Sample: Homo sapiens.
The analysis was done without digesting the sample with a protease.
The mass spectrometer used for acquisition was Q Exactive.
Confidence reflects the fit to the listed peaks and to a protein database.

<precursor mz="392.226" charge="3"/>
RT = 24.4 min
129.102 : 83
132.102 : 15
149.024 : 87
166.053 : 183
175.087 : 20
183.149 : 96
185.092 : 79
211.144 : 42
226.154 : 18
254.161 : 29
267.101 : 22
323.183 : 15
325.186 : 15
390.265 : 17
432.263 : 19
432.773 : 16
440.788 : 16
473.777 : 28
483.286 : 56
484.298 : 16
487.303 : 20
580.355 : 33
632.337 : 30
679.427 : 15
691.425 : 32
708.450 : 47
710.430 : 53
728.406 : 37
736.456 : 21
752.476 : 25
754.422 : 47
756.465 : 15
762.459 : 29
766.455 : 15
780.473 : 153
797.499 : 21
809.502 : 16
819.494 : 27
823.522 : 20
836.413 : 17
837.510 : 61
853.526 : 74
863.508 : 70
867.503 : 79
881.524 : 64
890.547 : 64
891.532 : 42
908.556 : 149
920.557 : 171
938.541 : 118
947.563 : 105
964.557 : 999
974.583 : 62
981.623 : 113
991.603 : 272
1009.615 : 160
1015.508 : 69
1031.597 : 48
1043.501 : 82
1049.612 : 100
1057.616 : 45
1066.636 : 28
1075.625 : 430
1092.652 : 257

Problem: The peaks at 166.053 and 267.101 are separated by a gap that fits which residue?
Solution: It works out to 101.048, which fits threonine (T) (residue mass 101.048).

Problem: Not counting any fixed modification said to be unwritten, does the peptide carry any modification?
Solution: Yes, list oxidation on M10.

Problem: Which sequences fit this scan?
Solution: KPINVRVTTM(+15.99) [confident, 99%]

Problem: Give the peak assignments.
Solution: 166.053 y1, 267.101 y2, 226.154 b2, 708.450 b6, 908.556 b8, 1009.615 b9, 691.425 b6-NH3, 890.547 b8-H2O, 891.532 b8-NH3, 991.603 b9-H2O, 981.623 a9

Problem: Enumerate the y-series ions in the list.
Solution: y1 and y2.

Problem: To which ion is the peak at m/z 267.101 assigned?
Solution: The peak at m/z 267.101 belongs to y2, i.e. the last 2 residues (TM), charge 1+.